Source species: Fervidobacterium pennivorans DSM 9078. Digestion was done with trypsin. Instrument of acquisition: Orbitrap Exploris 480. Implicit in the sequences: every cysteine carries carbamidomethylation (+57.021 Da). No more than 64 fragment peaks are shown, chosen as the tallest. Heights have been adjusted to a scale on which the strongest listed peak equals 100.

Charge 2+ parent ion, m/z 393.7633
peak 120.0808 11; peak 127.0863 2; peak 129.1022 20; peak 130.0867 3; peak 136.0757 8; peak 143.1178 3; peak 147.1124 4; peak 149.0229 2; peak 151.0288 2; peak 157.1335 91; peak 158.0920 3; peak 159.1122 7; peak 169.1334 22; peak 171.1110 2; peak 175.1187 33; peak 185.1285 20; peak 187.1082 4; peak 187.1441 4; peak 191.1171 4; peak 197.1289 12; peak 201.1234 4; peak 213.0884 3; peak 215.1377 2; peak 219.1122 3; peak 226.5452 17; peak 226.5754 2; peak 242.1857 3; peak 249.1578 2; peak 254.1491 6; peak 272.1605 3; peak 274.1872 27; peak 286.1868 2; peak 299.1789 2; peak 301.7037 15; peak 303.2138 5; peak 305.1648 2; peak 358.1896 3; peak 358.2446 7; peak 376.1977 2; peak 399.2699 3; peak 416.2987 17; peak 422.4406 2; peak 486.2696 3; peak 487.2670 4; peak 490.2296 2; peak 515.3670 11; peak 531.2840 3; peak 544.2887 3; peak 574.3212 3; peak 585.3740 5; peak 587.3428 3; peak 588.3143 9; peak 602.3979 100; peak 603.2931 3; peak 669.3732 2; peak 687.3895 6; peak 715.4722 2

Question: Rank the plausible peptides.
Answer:
1. AISVLKR	99%

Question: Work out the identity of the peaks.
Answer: 175.1187 y1 | 303.2138 y2 | 416.2987 y3 | 515.3670 y4 | 602.3979 y5 | 301.7037 y5++ | 358.2446 y6++ | 185.1285 b2 | 272.1605 b3 | 158.0920 y1-NH3 | 286.1868 y2-NH3 | 399.2699 y3-NH3 | 585.3740 y5-NH3 | 254.1491 b3-H2O | 157.1335 a2 | 159.1122 int. SV-CO | 187.1082 int. SV | 201.1234 int. IS | 242.1857 int. LK

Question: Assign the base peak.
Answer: m/z: 602.3979 | Ion: y5 | Description: the last 5 residues (SVLKR), charge 1+